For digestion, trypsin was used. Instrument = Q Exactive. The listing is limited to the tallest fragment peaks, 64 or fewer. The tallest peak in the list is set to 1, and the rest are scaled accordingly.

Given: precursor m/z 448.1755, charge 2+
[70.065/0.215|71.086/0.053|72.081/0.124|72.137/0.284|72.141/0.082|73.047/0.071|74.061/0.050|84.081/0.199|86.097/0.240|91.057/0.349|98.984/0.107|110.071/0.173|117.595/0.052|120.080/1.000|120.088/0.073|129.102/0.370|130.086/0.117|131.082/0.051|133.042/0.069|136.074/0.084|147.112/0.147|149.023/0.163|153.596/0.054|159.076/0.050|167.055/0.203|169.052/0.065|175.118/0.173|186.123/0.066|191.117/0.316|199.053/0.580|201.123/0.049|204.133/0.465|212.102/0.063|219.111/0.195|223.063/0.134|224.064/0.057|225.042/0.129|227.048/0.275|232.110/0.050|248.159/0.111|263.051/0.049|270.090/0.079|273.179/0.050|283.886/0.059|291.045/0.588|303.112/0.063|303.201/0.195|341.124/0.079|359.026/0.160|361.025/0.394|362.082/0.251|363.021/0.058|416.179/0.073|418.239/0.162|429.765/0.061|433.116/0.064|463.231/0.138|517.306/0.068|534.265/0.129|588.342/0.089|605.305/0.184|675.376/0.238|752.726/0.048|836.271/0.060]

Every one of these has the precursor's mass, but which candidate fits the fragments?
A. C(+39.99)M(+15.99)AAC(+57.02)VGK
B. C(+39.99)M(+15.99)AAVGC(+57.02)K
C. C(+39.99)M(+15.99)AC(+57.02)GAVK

Select A (C(+39.99)M(+15.99)AAC(+57.02)VGK). Series b and y, matched ions: 9 for A, 7 for B and 5 for C.

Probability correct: 90%
Peak labels: b2 291.045, y2 204.133, y1-H2O 129.102, b2-CH4SO 227.048, b3 362.082, Imm-K-NH3 84.081, y3 303.201, y6 605.305, y1 147.112, y4 463.231, y5 534.265, Imm-V 72.081, y1-NH3 130.086, prec-CH4SO 2+ 416.179, Imm-C(cam) 133.042, y2-H2O 186.123, b4 433.116, int. AAC(+57.02) 303.112, a2 263.051